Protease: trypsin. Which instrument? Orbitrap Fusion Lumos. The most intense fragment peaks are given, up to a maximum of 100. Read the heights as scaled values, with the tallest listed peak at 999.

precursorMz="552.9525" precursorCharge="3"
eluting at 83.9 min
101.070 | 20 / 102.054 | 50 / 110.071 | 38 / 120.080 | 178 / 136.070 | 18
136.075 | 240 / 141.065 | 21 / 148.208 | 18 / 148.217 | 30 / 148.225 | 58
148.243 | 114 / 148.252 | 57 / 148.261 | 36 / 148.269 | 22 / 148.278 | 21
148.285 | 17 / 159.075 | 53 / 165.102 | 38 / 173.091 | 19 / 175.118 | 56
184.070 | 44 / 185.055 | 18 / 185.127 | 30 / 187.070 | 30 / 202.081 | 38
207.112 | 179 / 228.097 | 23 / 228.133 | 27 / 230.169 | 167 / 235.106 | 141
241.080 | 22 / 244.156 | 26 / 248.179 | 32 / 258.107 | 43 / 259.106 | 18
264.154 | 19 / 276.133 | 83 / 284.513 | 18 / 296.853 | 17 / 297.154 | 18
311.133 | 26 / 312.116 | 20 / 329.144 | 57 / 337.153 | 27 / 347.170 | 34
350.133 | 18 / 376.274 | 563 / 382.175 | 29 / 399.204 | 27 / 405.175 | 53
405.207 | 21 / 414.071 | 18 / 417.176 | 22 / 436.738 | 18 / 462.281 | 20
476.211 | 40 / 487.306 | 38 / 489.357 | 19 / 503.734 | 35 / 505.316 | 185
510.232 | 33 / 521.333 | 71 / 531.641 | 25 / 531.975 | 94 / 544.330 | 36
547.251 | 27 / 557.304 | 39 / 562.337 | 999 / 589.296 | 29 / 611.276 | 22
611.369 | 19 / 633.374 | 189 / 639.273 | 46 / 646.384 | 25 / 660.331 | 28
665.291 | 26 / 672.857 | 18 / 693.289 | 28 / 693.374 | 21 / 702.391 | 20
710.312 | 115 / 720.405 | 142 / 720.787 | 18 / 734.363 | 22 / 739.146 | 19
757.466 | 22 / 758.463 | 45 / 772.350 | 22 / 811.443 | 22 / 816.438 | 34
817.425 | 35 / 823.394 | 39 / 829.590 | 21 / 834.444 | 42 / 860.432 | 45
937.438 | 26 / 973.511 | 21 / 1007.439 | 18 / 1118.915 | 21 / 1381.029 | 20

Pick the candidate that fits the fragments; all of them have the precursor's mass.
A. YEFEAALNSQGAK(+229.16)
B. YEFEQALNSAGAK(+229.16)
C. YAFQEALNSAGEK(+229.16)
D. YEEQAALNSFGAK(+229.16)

(C)
b and y ions that find a matching peak: 1 for A, 1 for B, 13 for C and 1 for D.

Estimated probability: 99%
Fragment assignments: [(101.070, "imm Q"), (102.054, "imm E"), (120.080, "imm F"), (136.075, "imm Y"), (141.065, "int. SA-H2O"), (159.075, "int. SA"), (184.070, "int. NS-H2O"), (185.127, "int. AL"), (187.070, "int. GE"), (202.081, "int. NS"), (207.112, "a2+"), (228.133, "int. LN"), (230.169, "tag ion"), (235.106, "b2+"), (244.156, "y2-H2O++"), (258.107, "int. QE"), (276.133, "int. FQ"), (311.133, "int. QEA-H2O"), (329.144, "int. QEA"), (347.170, "int. AFQ"), (376.274, "y1+"), (382.175, "b3+"), (405.175, "int. FQE"), (476.211, "int. AFQE"), (487.306, "y2-H2O+"), (505.316, "y2+"), (510.232, "b4+"), (544.330, "y3-H2O+"), (562.337, "y3+"), (611.276, "a5+"), (633.374, "y4+"), (639.273, "b5+"), (693.289, "b6-NH3+"), (702.391, "y5-H2O+"), (710.312, "b6+"), (720.405, "y5+"), (816.438, "y6-H2O+"), (817.425, "y6-NH3+"), (823.394, "b7+"), (834.444, "y6+"), (937.438, "b8+"), (1007.439, "b9-NH3+")]